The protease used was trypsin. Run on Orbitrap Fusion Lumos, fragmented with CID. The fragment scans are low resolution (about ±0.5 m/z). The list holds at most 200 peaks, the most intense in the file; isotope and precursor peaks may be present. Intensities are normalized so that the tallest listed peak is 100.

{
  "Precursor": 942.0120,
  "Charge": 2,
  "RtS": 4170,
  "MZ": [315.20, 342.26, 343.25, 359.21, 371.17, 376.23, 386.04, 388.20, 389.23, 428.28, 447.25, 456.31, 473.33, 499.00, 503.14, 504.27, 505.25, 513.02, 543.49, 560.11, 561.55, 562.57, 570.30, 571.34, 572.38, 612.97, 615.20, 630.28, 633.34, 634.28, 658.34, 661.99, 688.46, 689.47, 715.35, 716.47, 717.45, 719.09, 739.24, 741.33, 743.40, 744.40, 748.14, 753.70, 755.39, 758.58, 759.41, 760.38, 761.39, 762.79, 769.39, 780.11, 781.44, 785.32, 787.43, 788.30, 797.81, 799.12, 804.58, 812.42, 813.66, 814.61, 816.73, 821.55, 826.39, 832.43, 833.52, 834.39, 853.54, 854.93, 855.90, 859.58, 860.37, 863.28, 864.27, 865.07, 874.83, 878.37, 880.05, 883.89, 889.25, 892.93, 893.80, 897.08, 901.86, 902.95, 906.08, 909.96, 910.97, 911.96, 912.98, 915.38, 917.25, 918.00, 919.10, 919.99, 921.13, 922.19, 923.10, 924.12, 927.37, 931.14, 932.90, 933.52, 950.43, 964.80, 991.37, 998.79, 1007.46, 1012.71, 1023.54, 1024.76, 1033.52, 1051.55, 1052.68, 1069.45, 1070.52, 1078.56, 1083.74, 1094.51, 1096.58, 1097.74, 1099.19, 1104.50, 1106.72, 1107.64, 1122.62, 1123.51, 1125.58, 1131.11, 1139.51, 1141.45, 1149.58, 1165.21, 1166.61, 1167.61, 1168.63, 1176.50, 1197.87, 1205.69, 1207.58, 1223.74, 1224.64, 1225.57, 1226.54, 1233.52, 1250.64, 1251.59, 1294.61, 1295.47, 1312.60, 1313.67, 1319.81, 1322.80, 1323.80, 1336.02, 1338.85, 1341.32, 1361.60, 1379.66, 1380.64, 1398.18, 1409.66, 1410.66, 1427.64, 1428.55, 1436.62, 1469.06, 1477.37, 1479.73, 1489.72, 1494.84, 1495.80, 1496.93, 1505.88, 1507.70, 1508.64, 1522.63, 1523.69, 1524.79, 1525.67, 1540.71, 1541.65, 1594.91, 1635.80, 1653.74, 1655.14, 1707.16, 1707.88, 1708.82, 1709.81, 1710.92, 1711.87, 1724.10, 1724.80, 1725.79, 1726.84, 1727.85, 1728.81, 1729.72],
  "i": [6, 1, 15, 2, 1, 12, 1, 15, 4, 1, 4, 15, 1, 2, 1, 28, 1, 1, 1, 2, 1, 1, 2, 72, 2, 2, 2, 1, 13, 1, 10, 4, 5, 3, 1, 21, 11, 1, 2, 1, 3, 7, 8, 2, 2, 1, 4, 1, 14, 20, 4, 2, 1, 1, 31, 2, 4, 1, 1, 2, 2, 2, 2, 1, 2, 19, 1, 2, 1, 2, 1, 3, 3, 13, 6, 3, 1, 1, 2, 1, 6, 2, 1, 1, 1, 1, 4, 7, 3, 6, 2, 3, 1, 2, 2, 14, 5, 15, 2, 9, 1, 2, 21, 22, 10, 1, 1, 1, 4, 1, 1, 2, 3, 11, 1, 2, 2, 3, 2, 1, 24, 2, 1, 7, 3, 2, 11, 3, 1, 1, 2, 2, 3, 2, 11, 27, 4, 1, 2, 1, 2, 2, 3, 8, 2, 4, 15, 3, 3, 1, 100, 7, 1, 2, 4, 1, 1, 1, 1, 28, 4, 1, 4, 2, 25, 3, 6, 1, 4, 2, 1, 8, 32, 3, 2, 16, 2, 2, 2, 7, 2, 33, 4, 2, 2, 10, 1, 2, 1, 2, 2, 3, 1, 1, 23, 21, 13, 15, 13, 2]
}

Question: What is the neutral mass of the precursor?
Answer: 1882.009 Da. Working: subtract the proton mass 1.00728 from the m/z, then multiply by 2.

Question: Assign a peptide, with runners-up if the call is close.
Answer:
  [+229.1629]-IIDSEYTAQEGAK[+229.1629] (prob. 0.99)

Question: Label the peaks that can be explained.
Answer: y10 at 1312.60, b3 at 571.34, y12 at 1540.71, b5 at 787.43, b10 at 1379.66, y3 at 504.27, y11 at 1427.64, y8 at 1096.58, y7 at 933.52, precursor-H2O^2 at 932.90, y6 at 832.43, b12 at 1507.70, b1 at 343.25, b9 at 1250.64, b2 at 456.31, y5 at 761.39, y4 at 633.34, y1 at 376.23, b8 at 1122.62, b7 at 1051.55, b6 at 950.43, b4 at 658.34, y9 at 1225.57, y5-NH3 at 744.40, b8-H2O at 1104.50, y10 isotope at 1313.67, a1 at 315.20, b11 at 1436.62, b10 isotope at 1380.64, a5 at 759.41, y11-H2O at 1409.66, b9-NH3 at 1233.52, b5-H2O at 769.39, y12 isotope at 1541.65, y2 at 447.25, b7-H2O at 1033.52, y5-H2O at 743.40, y8-H2O at 1078.56, y10-H2O at 1294.61, b9 isotope at 1251.59, y11 isotope at 1428.55, b8 isotope at 1123.51, y8 isotope at 1097.74, y1-NH3 at 359.21, b3 isotope at 572.38, b12 isotope at 1508.64, b5 isotope at 788.30, y9 isotope at 1226.54, b7 isotope at 1052.68, y4 isotope at 634.28, y10-H2O isotope at 1295.47, y6 isotope at 833.52, y3 isotope at 505.25

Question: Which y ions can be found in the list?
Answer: y1, y2, y3, y4, y5, y6, y7, y8, y9, y10, y11 and y12.

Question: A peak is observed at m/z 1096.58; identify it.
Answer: m/z 1096.58 is due to y8, that is, the last 8 residues (YTAQEGAK), charge 1+.

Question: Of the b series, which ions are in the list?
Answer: b1, b2, b3, b4, b5, b6, b7, b8, b9, b10, b11 and b12.

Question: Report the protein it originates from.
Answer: Tyrosine-protein kinase Blk (BLK, P51451), residues 384 to 396.